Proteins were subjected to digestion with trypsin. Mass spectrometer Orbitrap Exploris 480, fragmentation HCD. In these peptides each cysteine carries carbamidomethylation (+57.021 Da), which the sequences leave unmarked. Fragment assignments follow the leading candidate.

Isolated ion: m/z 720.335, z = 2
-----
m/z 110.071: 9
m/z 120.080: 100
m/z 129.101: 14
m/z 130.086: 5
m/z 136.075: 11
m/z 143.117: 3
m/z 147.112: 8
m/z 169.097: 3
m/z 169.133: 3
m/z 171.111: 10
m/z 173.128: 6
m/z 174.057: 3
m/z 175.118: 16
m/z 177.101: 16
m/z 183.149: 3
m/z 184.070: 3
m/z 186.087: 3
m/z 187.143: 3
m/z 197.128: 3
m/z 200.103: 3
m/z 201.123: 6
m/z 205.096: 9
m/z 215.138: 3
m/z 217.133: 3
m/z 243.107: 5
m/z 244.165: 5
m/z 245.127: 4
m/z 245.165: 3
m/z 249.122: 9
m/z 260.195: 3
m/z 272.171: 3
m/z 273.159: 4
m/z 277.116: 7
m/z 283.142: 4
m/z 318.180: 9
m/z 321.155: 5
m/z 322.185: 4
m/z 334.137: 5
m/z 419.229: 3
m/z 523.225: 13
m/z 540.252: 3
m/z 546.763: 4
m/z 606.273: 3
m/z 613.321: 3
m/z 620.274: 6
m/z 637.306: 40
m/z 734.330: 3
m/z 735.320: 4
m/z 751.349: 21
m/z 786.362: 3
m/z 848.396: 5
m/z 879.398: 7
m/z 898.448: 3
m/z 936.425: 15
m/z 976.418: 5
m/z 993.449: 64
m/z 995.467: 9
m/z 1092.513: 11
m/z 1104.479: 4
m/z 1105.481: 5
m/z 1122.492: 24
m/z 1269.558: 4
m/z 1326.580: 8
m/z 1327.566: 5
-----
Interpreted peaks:
- 175.118: y1
- 322.185: y2
- 540.252: y3
- 637.306: y4
- 751.349: y5
- 936.425: y7
- 993.449: y8
- 1122.492: y9
- 1269.558: y10
- 1326.580: y11
- 171.111: b2
- 318.180: b3
- 523.225: y3-NH3
- 620.274: y4-NH3
- 976.418: y8-NH3
- 1104.479: y9-H2O
- 143.117: a2
- 177.101: int GF-CO
- 186.087: int GQ
- 205.096: int GF
- 243.107: int QN
- 249.122: int FE-CO
- 277.116: int FE
- 334.137: int GFE
- 120.080: F immonium
- 1105.481: y9-H2O iso1
Possible sequences: {"LGFEGGQNPW[+31.9898]FR": "90%"}
Mods: dioxidation on W10 | Elemental formula: C66H90N18O19 | Bonds covered: 10 of 11 | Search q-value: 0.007 | Order taken from the database: G6-Q7